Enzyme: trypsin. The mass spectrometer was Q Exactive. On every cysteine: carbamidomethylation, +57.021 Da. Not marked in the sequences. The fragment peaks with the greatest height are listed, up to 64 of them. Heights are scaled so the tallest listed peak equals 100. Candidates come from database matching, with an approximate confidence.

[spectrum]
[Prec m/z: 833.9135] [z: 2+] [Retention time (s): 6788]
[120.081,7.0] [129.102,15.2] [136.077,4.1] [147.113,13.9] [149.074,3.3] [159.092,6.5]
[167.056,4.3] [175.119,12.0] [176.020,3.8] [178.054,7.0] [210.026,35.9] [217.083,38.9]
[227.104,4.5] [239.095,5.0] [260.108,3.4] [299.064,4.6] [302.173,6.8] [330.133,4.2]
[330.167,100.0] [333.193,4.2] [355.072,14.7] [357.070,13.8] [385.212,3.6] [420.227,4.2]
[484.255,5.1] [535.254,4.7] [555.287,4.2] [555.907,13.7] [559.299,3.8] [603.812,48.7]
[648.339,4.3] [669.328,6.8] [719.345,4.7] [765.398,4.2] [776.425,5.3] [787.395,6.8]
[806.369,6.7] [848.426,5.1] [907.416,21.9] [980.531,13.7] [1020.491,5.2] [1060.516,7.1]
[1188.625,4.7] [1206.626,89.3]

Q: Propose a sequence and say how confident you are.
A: TDLMPEGFKIDSWK
ID confidence: near certain, 99%

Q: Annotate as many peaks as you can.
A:
b3+	330.167
y10+	1206.626
y10++	603.812
b2+	217.083
y1-H2O+	129.102
y1+	147.113
y8+	980.531
immonium F	120.081
y11++	669.328
a3+	302.173
immonium W	159.092
y6+	776.425
y4+	535.254
y10-H2O+	1188.625
int(PE)	227.104
y5+	648.339
y3+	420.227
y9++	555.287
y2+	333.193